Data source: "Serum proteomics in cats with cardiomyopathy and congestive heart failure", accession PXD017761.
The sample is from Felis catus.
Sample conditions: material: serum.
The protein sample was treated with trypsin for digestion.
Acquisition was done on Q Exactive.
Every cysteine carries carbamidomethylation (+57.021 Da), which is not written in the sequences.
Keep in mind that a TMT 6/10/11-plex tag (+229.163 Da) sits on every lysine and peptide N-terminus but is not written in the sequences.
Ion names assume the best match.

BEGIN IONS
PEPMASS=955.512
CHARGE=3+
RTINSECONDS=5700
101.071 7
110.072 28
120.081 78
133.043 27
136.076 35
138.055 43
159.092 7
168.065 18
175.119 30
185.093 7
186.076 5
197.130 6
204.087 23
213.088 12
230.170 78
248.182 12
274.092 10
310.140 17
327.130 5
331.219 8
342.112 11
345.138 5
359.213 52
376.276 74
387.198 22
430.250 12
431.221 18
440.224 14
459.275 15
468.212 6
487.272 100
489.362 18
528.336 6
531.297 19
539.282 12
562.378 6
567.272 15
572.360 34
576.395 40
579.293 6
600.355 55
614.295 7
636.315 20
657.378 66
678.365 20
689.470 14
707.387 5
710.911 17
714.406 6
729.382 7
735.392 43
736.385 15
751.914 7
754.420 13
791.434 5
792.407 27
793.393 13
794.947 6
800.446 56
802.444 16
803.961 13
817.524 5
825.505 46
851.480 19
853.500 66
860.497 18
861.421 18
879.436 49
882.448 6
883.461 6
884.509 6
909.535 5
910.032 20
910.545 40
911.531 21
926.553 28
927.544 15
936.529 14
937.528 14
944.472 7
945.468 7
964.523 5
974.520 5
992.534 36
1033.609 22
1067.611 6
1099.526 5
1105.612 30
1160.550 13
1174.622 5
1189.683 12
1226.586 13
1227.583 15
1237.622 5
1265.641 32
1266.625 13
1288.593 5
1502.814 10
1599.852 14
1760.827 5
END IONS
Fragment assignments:
376.28	y1
489.36	y2
576.40	y3
689.47	y4
817.52	y5
1033.61	y7
1189.68	y9
1502.81	y12
751.91	y12 2+
1599.85	y13
800.45	y13 2+
359.21	b1
430.25	b2
531.30	b3
678.37	b4
792.41	b5
879.44	b6
992.53	b7
1105.61	b8
1265.64	b9
791.43	y13-H2O 2+
861.42	b6-H2O
974.52	b7-H2O
331.22	a1
964.52	a7
310.14	internal PPD
327.13	internal SEQ-H2O
345.14	internal SEQ
468.21	internal PPDTG
567.27	internal PPDTGV
101.07	Imm-Q
120.08	Imm-F
133.04	Imm-C(cam)
230.17	intact tag
Peptide call: EATFNSLLCPPDTGVSEQLSLK
Confidence in the match: firm, 99%
Mods: only the fixed ones; Elemental formula: C120[13C]8H208N28[15N]2O41S; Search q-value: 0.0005; Residues whose order the peaks leave open: P11-T13, G14-V15, S16-E17